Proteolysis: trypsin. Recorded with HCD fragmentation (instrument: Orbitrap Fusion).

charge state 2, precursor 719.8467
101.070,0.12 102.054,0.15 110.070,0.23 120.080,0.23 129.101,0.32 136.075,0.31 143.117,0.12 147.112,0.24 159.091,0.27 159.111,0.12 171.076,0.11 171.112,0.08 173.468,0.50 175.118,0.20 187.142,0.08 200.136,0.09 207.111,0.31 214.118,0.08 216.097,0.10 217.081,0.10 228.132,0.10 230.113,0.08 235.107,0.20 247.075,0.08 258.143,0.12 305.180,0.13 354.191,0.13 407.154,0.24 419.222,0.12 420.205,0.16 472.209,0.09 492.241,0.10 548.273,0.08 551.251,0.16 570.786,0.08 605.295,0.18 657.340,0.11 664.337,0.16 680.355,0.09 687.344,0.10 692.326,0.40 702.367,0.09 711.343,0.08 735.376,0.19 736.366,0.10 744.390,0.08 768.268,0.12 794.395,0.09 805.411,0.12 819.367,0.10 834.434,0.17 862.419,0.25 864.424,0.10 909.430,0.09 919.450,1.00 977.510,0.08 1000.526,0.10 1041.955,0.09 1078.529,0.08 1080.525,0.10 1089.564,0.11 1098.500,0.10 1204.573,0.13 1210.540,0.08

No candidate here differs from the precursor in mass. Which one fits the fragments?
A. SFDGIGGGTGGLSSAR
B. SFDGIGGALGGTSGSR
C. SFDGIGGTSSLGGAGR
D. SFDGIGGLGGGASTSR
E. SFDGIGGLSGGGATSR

Pick E, SFDGIGGLSGGGATSR.

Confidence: 99%
Peak labels: 120.080: Imm-F, 175.118: y1, 207.111: a2, 228.132: GIG internal, 230.113: GAT internal, 235.107: b2, 258.143: GLS internal, 407.154: b4, 548.273: y6, 605.295: y7, 692.326: y8, 711.343: p-NH3²⁺, 805.411: y9, 862.419: y10, 919.450: y11, 1089.564: y13, 1204.573: y14